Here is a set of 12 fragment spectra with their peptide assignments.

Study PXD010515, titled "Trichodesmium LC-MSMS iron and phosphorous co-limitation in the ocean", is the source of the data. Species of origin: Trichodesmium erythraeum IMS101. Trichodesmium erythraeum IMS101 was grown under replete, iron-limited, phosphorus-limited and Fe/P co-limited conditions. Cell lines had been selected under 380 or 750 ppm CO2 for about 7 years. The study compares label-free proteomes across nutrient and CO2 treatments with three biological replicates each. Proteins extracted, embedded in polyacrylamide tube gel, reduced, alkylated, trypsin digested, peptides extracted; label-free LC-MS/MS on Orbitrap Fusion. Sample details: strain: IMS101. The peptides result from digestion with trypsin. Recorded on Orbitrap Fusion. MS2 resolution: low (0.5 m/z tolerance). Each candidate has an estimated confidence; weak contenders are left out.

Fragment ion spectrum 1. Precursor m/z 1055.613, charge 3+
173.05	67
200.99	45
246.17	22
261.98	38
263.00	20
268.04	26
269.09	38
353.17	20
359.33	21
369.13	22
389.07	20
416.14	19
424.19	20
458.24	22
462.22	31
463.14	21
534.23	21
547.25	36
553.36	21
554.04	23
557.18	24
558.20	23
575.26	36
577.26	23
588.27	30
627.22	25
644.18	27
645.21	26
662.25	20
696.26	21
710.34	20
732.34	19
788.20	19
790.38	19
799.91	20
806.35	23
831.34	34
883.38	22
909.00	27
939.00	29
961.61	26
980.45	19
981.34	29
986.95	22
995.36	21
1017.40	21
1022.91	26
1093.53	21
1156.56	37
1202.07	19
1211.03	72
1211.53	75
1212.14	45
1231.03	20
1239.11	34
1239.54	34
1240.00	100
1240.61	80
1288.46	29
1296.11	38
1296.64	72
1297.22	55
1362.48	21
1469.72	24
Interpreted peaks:
- y2 +VK, 246.17
- y3 +L, 359.33
- y5 +ST, 547.25
- y9, 980.45
- y10 +I, 1093.53
- y22 2+, 1211.03
- y23 2+ +G, 1239.54
- y24 2+ +L, 1296.11
- b2 +TV, 200.99
- b4 +FN, 462.22
- b5 +L, 575.26
- y7-H2O, 806.35
- b5-H2O, 557.18
- a2, 173.05
First choice: TVFNLLGPLVNPLRPQAQIIGVYNSTLVK
ID confidence: 90%
Theoretical neutral mass: 3163.8121 Da; Protein: Anthranilate phosphoribosyltransferase (trpD, Q112P2); Neutral mass: 3163.817 Da

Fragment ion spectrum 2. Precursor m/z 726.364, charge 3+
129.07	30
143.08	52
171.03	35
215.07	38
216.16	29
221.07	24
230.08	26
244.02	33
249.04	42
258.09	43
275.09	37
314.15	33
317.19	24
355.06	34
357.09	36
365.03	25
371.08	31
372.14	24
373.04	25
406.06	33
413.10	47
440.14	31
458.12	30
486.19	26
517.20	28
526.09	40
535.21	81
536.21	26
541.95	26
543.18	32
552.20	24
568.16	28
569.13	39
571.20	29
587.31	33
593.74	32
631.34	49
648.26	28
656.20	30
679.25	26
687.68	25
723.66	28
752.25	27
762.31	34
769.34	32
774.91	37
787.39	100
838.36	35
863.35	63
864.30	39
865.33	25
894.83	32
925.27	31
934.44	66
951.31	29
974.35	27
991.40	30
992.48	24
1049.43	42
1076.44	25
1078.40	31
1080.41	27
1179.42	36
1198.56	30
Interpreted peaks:
- y2 +QK, 275.09
- y3 +M, 406.06
- y4 +E, 535.21
- y5 +I, 648.26
- y6 +N, 762.31
- y7 +T, 863.35
- y8 +Q, 991.40
- y9 +S, 1078.40
- y10 +T, 1179.42
- b2 +VA, 171.03
- b4 +LE, 413.10
- b6 +EN, 656.20
- b7 +L, 769.34
- b11 2+, 593.74
- y1-H2O, 129.07
- y4-H2O, 517.20
- y8-NH3, 974.35
- a2, 143.08
- b7-NH3 or y13-H2O 2+, 752.25
- y4 M+1, 536.21
- y7 M+1, 864.30
First choice: VALEENLTQTSQTNIEMQK
ID confidence: 99%
Theoretical neutral mass: 2176.0682 Da; Protein: Tetratricopeptide TPR_2 (Tery_3314, Q10ZA6); Neutral mass: 2176.070 Da

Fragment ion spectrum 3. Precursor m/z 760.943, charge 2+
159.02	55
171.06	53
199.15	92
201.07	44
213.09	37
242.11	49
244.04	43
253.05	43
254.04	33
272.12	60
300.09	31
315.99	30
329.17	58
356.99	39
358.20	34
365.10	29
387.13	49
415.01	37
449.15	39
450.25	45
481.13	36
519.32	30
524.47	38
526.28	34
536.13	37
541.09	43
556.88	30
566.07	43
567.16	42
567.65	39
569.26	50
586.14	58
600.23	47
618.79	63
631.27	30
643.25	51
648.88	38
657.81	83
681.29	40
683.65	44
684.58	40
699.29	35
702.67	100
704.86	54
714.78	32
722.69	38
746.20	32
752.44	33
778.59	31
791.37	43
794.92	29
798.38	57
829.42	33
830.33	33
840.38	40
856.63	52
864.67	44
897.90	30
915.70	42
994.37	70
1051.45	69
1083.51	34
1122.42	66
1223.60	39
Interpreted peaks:
- y5, 449.15
- y6 +H, 586.14
- y7 +I, 699.29
- y8 +V, 798.38
- y10 +PV, 994.37
- y11 +G, 1051.45
- y11 2+, 526.28
- y12 +A, 1122.42
- y13 +T, 1223.60
- b2 +VV, 199.15
- a2, 171.06
First choice: VVVTAGPVVIHTGGSK
ID confidence: 99%
Theoretical neutral mass: 1519.8722 Da; Protein: ornithine cyclodeaminase (Tery_4659, Q10VU6); Neutral mass: 1519.871 Da

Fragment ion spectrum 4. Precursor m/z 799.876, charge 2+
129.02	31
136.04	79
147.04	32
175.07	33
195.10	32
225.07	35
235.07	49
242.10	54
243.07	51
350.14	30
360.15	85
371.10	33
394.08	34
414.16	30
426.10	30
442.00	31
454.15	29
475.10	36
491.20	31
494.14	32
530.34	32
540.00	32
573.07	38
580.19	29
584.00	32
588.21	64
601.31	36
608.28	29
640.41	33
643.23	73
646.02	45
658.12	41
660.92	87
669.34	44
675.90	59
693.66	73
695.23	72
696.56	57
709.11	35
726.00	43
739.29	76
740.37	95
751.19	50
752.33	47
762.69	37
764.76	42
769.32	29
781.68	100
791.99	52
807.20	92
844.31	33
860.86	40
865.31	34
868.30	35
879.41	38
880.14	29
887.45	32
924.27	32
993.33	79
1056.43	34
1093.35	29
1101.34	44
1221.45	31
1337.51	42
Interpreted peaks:
- y3 +QRG, 360.15
- y4 +D, 475.10
- y5 +L, 588.21
- y6 +Y, 751.19
- y7 +Q, 879.41
- y8 +N, 993.33
- y10 +DI, 1221.45
- a2, 235.07
- a3, 350.14
- Y immonium, 136.04
First choice: VYDDINQYLDQRG
ID confidence: 90%
Theoretical neutral mass: 1597.7372 Da; Protein: Uncharacterized protein (Tery_2886, Q110L7); Neutral mass: 1597.737 Da

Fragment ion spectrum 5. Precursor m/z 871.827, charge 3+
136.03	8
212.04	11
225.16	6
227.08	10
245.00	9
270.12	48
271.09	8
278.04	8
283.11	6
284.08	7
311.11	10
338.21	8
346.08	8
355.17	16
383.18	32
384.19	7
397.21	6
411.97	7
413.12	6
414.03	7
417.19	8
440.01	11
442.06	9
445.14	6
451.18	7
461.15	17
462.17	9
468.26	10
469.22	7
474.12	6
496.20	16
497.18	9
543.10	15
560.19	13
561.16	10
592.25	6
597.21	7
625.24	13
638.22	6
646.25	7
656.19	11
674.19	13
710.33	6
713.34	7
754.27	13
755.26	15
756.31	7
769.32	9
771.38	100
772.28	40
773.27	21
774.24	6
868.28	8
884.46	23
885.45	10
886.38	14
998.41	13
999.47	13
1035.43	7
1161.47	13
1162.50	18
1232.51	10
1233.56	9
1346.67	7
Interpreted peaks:
- y4, 461.15
- y5 +V, 560.19
- y6 +N, 674.19
- y7 +P, 771.38
- y8 +L, 884.46
- y9 +N, 998.41
- y10 +Y, 1161.47
- y11 +A, 1232.51
- b3 +GVI, 270.12
- b4 +L, 383.18
- b5 +L, 496.20
- y5-NH3, 543.10
- y6-H2O, 656.19
- y7-NH3, 754.27
- a4, 355.17
- a5, 468.26
- Y immonium, 136.03
- b4 M+1, 384.19
- y7 M+1, 772.28
- y8 M+1, 885.45
- y11 M+1, 1233.56
First choice: GVILLPM[Oxidation]TAGSIVLAYNLPNVSNLK
ID confidence: 90%
Theoretical neutral mass: 2612.4611 Da; Protein: Phosphate-binding protein (Tery_3537, Q10YQ0); Neutral mass: 2612.459 Da

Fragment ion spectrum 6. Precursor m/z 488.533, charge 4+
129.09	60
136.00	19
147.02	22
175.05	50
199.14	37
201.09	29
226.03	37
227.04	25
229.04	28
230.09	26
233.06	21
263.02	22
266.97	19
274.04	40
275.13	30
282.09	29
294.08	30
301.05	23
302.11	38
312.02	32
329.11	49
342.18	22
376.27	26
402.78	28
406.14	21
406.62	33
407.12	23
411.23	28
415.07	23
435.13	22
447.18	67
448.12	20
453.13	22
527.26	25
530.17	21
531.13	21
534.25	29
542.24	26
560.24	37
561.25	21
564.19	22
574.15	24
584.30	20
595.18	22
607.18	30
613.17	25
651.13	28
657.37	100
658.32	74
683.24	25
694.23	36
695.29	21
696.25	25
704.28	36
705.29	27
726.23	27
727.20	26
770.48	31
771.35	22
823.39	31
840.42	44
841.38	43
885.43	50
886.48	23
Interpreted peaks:
- y1 +K, 147.02
- y2 +K, 275.13
- y3 +T, 376.27
- y4 +A, 447.18
- y5 +L, 560.24
- y6 +P, 657.37
- y6 2+, 329.11
- y7 +L, 770.48
- y8 +D, 885.43
- b7, 840.42
- b9 2+ +II, 534.25
- b12 2+ +DLP, 696.25
- b4-NH3, 453.13
- y11 2+ or y16 3+, 613.17
- y4 M+1, 448.12
- y8 M+1, 886.48
First choice: NPEEKEIIIDLPLATKK
ID confidence: 99%
Theoretical neutral mass: 1950.1037 Da; Protein: Photosystem I reaction center subunit III (Tery_1634, Q115B4); Neutral mass: 1950.103 Da

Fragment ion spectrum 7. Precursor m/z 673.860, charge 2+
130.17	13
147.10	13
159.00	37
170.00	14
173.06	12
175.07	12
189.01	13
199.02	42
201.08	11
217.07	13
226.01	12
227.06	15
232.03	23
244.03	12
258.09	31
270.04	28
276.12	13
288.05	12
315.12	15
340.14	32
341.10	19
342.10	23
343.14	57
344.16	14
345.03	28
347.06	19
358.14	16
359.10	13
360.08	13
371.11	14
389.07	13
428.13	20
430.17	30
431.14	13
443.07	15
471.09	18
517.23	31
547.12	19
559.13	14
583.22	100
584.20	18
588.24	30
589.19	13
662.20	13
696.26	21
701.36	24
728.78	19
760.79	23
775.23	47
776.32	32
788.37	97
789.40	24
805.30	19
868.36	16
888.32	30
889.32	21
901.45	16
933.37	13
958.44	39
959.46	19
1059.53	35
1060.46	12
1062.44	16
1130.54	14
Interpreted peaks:
- y1 +K, 147.10
- y3 +PV, 343.14
- y4 +S, 430.17
- y5 +S, 517.23
- y6 +A, 588.24
- y7 +L, 701.36
- y8 +S, 788.37
- y9 +I, 901.45
- y10 +G, 958.44
- y11 +T, 1059.53
- y12 +A, 1130.54
- b2 +DT, 217.07
- b3 +A, 288.05
- b4 +T, 389.07
- b6 +GI, 559.13
- b2-H2O, 199.02
- b3-H2O, 270.04
- b4-H2O, 371.11
- b5-H2O, 428.13
- a2, 189.01
- y6 M+1, 589.19
- y8 M+1, 789.40
- y10 M+1, 959.46
- y11 M+1, 1060.46
First choice: DTATGISLASSPVK
ID confidence: 99%
Theoretical neutral mass: 1345.7089 Da; Protein: GerMN domain-containing protein (Tery_1316, Q116D4); Neutral mass: 1345.705 Da

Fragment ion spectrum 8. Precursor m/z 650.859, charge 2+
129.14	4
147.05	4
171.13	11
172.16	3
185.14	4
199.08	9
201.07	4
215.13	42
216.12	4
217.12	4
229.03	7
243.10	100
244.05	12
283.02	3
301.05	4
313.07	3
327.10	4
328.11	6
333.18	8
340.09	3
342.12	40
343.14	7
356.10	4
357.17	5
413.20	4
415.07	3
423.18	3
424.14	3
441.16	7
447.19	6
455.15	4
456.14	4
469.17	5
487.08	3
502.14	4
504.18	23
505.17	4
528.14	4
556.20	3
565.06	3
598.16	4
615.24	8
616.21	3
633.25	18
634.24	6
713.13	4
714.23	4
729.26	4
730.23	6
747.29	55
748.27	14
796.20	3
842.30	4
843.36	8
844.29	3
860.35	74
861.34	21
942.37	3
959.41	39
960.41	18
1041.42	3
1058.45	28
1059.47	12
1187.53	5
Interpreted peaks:
- y1 +K, 147.05
- y3 +SV, 333.18
- y4 +N, 447.19
- y5 +G, 504.18
- y6 +E, 633.25
- y7 +N, 747.29
- y8 +L, 860.35
- y9 +V, 959.41
- y10 +V, 1058.45
- y11 +E, 1187.53
- b2 +LE, 243.10
- b3 +V, 342.12
- b4 +V, 441.16
- y2-NH3, 229.03
- y5-NH3, 487.08
- y6-H2O, 615.24
- y7-H2O, 729.26
- y7-NH3, 730.23
- y8-H2O, 842.30
- y8-NH3, 843.36
- y9-NH3, 942.37
- y10-NH3, 1041.42
- b4-H2O, 423.18
- a2, 215.13
- a4, 413.20
- y5 M+1, 505.17
- y6 M+1, 634.24
- y7 M+1, 748.27
- y8-NH3 M+1, 844.29
- y8 M+1, 861.34
- y9 M+1, 960.41
- y10 M+1, 1059.47
First choice: LEVVLNEGNSVK
ID confidence: 99%
Theoretical neutral mass: 1299.7034 Da; Protein: Ribosome-binding ATPase YchF (ychF, Q116H3); Neutral mass: 1299.703 Da

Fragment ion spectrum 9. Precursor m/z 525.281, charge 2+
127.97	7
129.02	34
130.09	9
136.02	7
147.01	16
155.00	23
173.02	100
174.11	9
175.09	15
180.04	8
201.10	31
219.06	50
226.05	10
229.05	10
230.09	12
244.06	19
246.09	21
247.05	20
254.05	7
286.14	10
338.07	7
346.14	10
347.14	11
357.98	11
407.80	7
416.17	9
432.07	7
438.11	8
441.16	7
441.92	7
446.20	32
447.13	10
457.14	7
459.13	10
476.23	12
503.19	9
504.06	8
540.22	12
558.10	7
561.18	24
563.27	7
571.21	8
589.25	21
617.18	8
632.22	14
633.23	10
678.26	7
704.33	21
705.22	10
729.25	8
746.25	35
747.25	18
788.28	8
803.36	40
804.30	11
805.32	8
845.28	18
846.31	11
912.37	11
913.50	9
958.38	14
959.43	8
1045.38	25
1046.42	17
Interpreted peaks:
- y1 +K, 147.01
- y2 +V, 246.09
- y3 +T, 347.14
- y4 +E, 476.23
- y5 +I, 589.25
- y6 +D, 704.33
- y7 +V, 803.36
- b2 +M[Oxidation]V, 247.05
- b3 +V, 346.14
- y1-H2O, 129.02
- y4-NH3, 459.13
- y5-H2O, 571.21
- a2, 219.06
- b2-H2O or y2-NH3, 229.05
- y6 M+1, 705.22
First choice: M[Oxidation]VVDIETVK
ID confidence: 99%
Theoretical neutral mass: 1048.5474 Da; Protein: 3-mercaptopyruvate sulfurtransferase (Tery_0556, Q118S0); Neutral mass: 1048.547 Da

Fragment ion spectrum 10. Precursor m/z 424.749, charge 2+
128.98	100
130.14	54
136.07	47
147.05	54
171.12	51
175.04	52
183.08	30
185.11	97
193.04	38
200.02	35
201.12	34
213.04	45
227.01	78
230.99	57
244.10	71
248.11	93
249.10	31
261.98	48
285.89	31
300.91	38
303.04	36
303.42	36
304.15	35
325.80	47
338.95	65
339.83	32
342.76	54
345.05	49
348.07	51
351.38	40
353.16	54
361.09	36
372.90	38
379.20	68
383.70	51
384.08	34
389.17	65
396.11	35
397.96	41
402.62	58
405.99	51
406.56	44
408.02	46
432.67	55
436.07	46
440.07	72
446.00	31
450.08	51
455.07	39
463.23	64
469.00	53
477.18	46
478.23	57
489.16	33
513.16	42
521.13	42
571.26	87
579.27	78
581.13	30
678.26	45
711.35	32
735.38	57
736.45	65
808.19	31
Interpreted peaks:
- y1 +K, 147.05
- y2 +T, 248.11
- y3 +M, 379.20
- y4 +V, 478.23
- y5 +T, 579.27
- y6 +V, 678.26
- y7 +G, 735.38
- b2 +LG, 171.12
First choice: LGVTVMTK
ID confidence: 99%
Theoretical neutral mass: 847.4837 Da; Protein: NADH:ubiquinone reductase (non-electrogenic) (Tery_2062, Q113M1); Neutral mass: 847.483 Da

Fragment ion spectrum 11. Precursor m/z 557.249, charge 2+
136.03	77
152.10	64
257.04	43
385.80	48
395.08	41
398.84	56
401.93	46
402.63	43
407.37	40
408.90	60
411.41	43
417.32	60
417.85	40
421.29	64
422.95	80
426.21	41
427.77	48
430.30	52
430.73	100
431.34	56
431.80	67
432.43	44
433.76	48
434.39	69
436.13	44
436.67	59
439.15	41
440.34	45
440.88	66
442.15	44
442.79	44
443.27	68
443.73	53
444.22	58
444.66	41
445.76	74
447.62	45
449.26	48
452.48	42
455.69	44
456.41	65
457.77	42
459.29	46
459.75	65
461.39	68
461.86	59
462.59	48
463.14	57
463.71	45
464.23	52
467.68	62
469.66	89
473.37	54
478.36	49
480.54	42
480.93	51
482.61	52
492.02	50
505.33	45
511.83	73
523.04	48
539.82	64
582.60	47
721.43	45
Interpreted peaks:
- y4, 461.39
- y6 +LM[Oxidation], 721.43
First choice: SGM[Oxidation]TLM[Oxidation]DAQK
ID confidence: 90%
Theoretical neutral mass: 1112.4842 Da; Protein: PfkB (Tery_3284, Q10ZC8); Neutral mass: 1112.483 Da

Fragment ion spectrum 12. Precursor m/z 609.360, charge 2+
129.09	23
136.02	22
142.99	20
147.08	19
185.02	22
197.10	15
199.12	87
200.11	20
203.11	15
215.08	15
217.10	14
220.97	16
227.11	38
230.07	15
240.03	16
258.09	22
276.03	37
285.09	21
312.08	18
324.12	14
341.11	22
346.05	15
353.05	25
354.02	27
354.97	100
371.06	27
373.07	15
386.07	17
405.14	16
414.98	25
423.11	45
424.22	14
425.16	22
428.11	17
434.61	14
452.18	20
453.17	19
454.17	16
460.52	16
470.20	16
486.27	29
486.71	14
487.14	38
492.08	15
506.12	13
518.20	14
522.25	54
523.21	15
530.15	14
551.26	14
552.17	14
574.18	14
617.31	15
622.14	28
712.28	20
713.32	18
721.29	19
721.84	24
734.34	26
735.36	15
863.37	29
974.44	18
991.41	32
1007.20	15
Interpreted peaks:
- y1 +K, 147.08
- y2 +E, 276.03
- y3 +F, 423.11
- y4 +V, 522.25
- y6 +LV, 734.34
- y7 +E, 863.37
- y8 +Q, 991.41
- b2 +LI, 227.11
- b3 +Q, 354.97
- y2-H2O, 258.09
- y3-H2O, 405.14
- y8-NH3, 974.44
- y8-H2O 2+, 487.14
- a2, 199.12
- y3 M+1, 424.22
- y4 M+1, 523.21
- y6 M+1, 735.36
First choice: LIQELVVFEK
ID confidence: 99%
Theoretical neutral mass: 1216.7067 Da; Protein: RNA polymerase, sigma 28 subunit (Tery_4426, Q10WG0); Neutral mass: 1216.705 Da